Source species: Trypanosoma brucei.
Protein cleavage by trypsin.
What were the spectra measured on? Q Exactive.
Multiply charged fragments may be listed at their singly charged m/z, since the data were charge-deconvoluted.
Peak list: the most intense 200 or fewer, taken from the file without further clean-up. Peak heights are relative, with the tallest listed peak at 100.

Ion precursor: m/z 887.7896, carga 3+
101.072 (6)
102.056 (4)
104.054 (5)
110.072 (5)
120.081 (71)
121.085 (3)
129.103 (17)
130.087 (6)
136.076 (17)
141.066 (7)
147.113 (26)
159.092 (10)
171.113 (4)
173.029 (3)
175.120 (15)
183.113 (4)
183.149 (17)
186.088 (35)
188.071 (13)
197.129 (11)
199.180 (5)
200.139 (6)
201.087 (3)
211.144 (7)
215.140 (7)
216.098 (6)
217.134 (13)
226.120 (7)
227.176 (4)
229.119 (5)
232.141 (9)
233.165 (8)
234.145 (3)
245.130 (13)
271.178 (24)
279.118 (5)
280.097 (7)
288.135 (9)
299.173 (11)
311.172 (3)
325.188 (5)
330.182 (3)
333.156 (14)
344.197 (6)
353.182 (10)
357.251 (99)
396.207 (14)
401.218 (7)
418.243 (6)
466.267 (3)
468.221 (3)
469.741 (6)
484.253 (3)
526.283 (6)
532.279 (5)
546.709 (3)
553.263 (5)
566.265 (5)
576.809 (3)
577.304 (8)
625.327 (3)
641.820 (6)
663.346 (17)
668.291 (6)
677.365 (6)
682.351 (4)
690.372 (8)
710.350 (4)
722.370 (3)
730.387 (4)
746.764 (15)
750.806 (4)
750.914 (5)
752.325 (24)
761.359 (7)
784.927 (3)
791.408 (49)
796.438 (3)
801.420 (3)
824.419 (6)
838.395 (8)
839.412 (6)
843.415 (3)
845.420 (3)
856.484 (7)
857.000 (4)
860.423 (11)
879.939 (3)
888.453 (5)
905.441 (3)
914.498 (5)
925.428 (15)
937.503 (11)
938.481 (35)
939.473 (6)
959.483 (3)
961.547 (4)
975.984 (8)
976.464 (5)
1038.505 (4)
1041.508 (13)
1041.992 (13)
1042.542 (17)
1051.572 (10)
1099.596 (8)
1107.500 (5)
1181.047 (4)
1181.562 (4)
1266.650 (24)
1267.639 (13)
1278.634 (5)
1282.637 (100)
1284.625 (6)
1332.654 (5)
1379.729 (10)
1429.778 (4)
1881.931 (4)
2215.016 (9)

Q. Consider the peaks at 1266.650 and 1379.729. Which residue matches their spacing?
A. gap=113.079; residue=leucine or isoleucine (L/I); residue mass=113.084

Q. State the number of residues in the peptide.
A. Number of residues: 22.

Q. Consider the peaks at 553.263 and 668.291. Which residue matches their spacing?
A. A difference of 115.028 is observed; it matches aspartate (D), residue mass 115.027.

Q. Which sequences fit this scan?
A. RETYIQFLTNIPFLSGLDNYEK, probability 99%

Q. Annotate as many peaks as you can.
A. 101.072 is immonium Q, 102.056 is immonium E, 120.081 is immonium F, 121.085 is immonium F 13C, 129.103 is y1-H2O, 130.087 is y1-NH3, 136.076 is immonium Y, 147.113 is y1, 325.188 is int. NIP, 396.207 is b6++, 469.741 is b7++, 526.283 is b8++, 553.263 is y4, 576.809 is b9++, 641.820 is y11++, 663.346 is b5, 668.291 is y5, 690.372 is b11++, 730.387 is b12-NH3++, 791.408 is b6, 838.395 is y7, 925.428 is y8, 938.481 is b7, 1038.505 is y9, 1266.650 is b10, 1282.637 is y11, 1379.729 is b11

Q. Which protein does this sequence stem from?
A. Protein kinase A regulatory subunit (Tb11.02.2210, Q385V6), residues 351 to 372.

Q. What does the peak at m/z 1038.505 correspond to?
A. It is y9 at m/z 1038.505: the last 9 residues (LSGLDNYEK), charge 1+.